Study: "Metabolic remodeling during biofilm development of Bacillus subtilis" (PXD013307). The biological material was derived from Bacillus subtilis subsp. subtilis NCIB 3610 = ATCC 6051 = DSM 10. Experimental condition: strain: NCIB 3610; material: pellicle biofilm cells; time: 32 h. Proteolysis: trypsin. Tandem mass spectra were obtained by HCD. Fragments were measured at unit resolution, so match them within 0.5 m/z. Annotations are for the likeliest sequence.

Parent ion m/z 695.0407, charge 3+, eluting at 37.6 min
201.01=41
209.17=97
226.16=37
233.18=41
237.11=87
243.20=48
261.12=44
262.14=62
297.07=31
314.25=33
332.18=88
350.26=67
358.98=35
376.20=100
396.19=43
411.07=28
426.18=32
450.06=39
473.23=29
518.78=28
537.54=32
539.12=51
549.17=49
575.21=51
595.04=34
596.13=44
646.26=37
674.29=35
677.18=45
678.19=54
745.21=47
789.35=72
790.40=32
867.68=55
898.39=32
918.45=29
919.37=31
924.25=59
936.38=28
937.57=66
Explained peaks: 237.11 b2, 789.35 y7, 924.25 y16++, 867.68 y15++, 575.21 y5 or b5, 646.26 b6, 790.40 y7 isotope, 919.37 b16++, 918.45 y8
Candidate: HVLPQAVEYKETIEEAVK, secure
PTMs: none; Calculated mass: 2082.0997 Da; Matched intensity: 24%; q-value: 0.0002; Precursor neutral mass: 2082.100 Da; Order not fixed by the main ion series: H1-V2, P4-A6, V7-K10, T12-A16, V17-K18